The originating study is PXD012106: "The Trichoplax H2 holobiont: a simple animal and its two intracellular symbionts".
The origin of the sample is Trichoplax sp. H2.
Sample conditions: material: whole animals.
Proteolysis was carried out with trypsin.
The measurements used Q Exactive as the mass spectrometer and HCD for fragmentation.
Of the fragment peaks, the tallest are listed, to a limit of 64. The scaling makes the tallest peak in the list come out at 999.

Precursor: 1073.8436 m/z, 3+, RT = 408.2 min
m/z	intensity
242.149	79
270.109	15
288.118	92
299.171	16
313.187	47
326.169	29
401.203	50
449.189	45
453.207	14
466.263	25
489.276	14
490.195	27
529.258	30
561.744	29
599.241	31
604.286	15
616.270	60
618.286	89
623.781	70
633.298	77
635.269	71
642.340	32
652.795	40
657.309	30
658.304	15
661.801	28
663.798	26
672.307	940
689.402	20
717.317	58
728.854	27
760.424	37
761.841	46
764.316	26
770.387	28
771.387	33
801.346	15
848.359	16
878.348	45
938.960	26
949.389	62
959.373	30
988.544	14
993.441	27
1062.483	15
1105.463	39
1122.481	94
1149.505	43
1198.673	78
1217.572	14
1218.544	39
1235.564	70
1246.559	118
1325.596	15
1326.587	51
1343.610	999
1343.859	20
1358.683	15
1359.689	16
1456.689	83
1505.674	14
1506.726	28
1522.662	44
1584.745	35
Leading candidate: LANNGYTMQEISEALQLPPSLANEWC(cam)NR (99%)
Modifications: carbamidomethylation on C26 | Calculated mass: 3218.5125 Da | Share of listed intensity explained: 82% | Backbone bonds with an ion: 17 of 27 | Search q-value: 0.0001 | Observed mass: 3218.509 Da | Order taken from the database: L1-N3, N4-Y6, T7-Q9, S12-A14, C26-R28
Marked peaks:
y11	1343.610
y11(2+)	672.307
y10	1246.559
b10	1122.481
int(SEA)	288.118
y12	1456.689
int(LQ)	242.149
b6	633.298
y4	635.269
y10(2+)	623.781
b11	1235.564
y7	949.389
b6-NH3	616.270
b7-NH3	717.317
y11-NH3	1326.587
int(ISEA)	401.203
int(ALQ)	313.187
y3	449.189
y6	878.348
b14	1522.662
y9	1149.505
b11-NH3	1218.544
b10-NH3	1105.463
y13	1584.745
y12(2+)	728.854
int(TMQE)	490.195
b9	993.441
y11-NH3(2+)	663.798
y5	764.316
int(PPSLA)	466.263
b8-NH3	848.359
b3	299.171
y11-H2O	1325.596
y8	1062.483
int(SEA-H2O)	270.109
b5-NH3	453.207
b11-H2O	1217.572